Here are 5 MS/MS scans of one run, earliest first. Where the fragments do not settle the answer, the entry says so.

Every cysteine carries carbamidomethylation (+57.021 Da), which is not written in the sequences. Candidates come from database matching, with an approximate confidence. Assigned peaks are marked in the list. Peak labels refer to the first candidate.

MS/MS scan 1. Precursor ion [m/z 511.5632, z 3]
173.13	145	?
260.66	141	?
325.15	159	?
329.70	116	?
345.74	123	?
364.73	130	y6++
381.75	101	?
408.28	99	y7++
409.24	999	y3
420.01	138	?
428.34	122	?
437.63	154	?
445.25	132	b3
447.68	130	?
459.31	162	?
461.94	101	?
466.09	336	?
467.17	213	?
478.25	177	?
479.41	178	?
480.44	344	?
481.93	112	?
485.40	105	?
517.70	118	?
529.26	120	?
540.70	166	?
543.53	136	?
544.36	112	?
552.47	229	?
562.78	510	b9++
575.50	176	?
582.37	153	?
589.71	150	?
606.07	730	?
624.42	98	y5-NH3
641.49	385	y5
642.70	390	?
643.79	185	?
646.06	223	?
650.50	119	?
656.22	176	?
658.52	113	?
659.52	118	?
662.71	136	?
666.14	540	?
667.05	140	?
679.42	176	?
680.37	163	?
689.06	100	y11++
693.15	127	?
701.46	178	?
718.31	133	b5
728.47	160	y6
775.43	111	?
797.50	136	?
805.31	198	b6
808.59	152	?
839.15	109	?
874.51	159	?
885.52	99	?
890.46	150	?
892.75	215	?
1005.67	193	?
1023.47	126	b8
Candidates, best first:
1) (+27.99)-KCQSWSSMTPHR: 75%
2) K(+27.99)CQSWSSMTPHR: 15%
The peaks do not settle the modification site.

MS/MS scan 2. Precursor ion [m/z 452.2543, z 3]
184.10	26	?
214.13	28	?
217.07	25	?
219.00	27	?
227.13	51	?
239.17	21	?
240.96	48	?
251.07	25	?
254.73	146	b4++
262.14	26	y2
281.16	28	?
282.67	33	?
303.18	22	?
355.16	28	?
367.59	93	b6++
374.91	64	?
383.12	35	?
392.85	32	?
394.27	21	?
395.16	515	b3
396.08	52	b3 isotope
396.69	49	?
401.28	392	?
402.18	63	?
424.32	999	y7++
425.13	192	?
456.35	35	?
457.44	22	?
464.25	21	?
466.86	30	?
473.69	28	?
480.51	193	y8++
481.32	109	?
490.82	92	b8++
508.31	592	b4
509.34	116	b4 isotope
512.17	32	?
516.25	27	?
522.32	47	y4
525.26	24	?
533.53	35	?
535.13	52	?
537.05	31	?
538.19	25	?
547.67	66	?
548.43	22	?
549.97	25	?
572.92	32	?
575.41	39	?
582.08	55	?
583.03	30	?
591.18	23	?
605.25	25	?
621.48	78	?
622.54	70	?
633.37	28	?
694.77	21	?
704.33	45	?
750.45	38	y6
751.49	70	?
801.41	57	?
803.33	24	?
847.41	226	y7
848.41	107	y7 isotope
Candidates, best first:
1) RTHLPEVFLS(+27.99)K: 90%

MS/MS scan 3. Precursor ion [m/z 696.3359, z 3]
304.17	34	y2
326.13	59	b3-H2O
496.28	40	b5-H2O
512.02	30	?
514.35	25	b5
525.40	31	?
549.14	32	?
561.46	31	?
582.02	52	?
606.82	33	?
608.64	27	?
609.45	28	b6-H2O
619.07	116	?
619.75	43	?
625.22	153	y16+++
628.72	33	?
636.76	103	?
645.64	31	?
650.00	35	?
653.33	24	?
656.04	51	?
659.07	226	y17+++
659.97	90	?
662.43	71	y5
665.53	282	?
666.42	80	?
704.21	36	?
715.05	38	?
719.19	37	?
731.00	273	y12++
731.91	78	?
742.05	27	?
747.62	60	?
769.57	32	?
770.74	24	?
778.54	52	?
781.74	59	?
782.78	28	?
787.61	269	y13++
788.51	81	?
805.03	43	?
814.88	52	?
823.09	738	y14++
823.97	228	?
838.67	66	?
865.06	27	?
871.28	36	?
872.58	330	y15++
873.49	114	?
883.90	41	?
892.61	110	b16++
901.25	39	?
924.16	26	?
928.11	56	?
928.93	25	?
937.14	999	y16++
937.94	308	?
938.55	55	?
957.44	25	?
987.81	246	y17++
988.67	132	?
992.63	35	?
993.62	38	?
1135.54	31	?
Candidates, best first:
1) ITEVALM(+15.99)GHLSCD(-18.01)TKEER: 80%

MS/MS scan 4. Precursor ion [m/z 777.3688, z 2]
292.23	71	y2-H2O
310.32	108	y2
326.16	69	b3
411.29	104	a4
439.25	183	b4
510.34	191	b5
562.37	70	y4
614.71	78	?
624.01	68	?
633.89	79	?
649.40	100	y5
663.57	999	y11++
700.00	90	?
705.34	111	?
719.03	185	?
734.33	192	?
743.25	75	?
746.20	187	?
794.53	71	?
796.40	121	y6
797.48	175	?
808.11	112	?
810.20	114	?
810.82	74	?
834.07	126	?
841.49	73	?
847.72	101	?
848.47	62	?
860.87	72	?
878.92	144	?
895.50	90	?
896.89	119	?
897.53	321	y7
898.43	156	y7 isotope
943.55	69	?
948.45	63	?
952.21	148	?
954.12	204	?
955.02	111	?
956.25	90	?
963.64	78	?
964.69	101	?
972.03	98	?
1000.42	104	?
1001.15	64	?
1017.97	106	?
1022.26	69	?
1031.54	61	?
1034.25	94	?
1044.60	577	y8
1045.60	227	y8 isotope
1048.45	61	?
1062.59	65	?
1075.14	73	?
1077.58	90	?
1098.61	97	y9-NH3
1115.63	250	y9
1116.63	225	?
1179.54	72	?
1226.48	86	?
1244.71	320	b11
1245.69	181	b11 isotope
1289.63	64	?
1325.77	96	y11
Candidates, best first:
1) (+27.99)-AEPLAFTFSHDYK: 90%

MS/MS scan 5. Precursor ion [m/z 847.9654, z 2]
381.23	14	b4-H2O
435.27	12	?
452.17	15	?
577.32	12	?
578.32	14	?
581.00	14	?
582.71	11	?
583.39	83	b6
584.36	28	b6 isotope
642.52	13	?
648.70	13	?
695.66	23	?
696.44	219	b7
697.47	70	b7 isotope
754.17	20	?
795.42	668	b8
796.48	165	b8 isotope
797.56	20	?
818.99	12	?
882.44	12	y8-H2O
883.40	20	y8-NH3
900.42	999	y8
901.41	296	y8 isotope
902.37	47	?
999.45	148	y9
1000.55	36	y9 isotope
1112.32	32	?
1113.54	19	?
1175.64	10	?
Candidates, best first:
1) (+27.99)-GIISALLVPPETEEAK: 40%

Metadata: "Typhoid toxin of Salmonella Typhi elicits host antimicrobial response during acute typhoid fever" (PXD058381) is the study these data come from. Derived from Homo sapiens. Sample conditions: material: blood plasma, immunodepleted of 14 abundant proteins. For digestion, trypsin was used. Fragmentation was carried out by CID, with LTQ Orbitrap Elite as the instrument. Fragments were measured at unit resolution, so match them within 0.5 m/z.